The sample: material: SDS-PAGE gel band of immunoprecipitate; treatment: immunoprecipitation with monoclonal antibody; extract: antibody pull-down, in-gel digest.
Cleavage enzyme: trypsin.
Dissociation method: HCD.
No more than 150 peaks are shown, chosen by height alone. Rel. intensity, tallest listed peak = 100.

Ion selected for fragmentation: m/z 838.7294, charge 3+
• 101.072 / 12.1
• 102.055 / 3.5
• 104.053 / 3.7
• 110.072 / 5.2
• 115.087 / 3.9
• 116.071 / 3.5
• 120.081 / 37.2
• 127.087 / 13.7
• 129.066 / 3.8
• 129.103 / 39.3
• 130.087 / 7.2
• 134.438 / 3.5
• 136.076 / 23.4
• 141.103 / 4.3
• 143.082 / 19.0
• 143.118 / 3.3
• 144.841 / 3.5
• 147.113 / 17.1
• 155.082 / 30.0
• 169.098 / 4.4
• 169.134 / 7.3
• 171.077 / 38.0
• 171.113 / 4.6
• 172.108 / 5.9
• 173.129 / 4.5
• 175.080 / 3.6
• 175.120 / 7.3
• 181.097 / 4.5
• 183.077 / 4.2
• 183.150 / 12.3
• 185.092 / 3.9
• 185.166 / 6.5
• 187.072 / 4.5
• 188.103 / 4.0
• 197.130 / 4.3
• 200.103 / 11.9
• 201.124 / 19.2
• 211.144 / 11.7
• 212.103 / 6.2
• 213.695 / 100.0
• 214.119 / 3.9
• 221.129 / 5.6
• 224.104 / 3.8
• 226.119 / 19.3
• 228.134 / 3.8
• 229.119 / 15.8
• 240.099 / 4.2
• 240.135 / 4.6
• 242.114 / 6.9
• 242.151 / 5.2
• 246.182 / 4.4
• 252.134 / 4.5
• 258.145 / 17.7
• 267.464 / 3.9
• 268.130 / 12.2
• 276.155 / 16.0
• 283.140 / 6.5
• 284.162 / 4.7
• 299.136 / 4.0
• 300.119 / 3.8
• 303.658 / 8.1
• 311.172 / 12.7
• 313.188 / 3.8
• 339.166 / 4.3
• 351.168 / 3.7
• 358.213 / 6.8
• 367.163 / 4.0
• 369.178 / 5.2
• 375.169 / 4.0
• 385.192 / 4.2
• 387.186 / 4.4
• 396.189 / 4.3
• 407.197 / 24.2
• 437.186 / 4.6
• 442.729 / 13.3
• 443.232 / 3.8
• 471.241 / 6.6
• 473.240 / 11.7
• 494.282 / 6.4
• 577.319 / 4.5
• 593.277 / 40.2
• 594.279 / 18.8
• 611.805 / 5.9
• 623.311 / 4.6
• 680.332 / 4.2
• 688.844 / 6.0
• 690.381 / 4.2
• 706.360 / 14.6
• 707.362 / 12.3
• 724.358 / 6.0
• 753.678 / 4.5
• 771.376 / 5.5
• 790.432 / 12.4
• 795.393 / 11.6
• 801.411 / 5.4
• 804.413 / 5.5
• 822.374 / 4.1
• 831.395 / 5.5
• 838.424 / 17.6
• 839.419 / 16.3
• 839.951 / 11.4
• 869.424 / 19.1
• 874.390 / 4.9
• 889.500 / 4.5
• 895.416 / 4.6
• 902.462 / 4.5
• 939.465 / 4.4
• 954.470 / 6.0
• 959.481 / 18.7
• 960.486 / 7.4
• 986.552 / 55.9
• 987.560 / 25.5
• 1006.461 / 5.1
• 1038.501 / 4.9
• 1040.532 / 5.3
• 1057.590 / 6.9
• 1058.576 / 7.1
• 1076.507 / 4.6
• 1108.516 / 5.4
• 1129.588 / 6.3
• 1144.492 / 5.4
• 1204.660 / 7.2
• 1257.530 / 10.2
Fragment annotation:
- y1, 147.113
- y2, 276.155
- y3, 407.197
- y4, 593.277
- y5, 706.360
- y6, 869.424
- y9, 1257.530
- b2, 211.144
- b3, 358.213
- b7, 801.411
- b8, 902.462
- b9, 959.481
- b11, 1129.588
- y1-H2O, 129.103
- y1-NH3, 130.087
- y2-H2O, 258.145
- b10-H2O, 1040.532
- a2, 183.150
- GVA internal, 228.134
- C[+57.0215]YI internal, 437.186
- PFLD internal, 473.240
- YIWM internal, 594.279
- Q immonium, 101.072
- E immonium, 102.055
- M immonium, 104.053
- F immonium, 120.081
- Y immonium, 136.076
- y5 isotope, 707.362
- b9 isotope, 960.486
Suggested sequence: LPFLDSQTGVAQNNC[+57.0215]YIWMEK (prob. 0.99)
PTMs: carbamidomethylation on C15
Chemical formula: C112H168N28O34S2
Error: -2.2 ppm
Share of listed intensity explained: 34%
Cleavages seen: 13 of 20
Observed mass: 2513.166 Da
Residues the ladder does not order: L1-P2, L4-Q7, V10-A11, N13-C15